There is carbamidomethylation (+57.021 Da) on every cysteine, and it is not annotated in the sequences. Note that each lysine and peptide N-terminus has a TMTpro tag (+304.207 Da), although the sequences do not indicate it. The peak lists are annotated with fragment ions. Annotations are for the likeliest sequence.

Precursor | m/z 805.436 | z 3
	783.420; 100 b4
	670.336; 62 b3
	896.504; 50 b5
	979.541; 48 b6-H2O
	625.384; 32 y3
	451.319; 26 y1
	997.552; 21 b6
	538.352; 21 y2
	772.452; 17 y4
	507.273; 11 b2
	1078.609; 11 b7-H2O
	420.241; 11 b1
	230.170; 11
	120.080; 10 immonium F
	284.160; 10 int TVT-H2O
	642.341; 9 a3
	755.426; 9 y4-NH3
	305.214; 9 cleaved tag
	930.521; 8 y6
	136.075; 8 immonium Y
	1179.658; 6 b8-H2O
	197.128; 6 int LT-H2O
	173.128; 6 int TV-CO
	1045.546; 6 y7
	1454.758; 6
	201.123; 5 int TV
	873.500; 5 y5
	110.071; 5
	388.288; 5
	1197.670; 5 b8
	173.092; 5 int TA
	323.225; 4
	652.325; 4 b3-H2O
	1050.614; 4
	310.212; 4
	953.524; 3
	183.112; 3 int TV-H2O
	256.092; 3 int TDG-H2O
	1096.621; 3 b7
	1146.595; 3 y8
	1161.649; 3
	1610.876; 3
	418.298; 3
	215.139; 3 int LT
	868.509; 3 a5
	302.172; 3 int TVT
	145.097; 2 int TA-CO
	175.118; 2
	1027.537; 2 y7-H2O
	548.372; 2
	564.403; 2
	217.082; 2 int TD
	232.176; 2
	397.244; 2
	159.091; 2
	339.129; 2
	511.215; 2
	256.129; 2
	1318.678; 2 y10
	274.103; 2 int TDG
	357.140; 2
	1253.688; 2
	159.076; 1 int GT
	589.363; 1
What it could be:
* DSYLLTVTATDGTFSSK, 0.99
Elemental formula: C95[13C]14H174N20[15N]4O36
Theoretical neutral mass: 2413.2874 Da
Cleavages seen: 16 of 16
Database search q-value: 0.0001
Protein: FAT atypical cadherin 1 (Fat1, A0A1L1SQU7)
Neutral mass: 2413.286 Da
Stretches of unproven order: none

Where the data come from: Source species: Mus musculus. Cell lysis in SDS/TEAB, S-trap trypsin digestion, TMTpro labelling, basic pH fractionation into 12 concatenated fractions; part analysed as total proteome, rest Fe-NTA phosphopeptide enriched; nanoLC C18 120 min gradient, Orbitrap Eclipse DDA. Experimental condition: material: chondrocytes; extract: total protein (unenriched); fraction: 07. Cleaved with trypsin.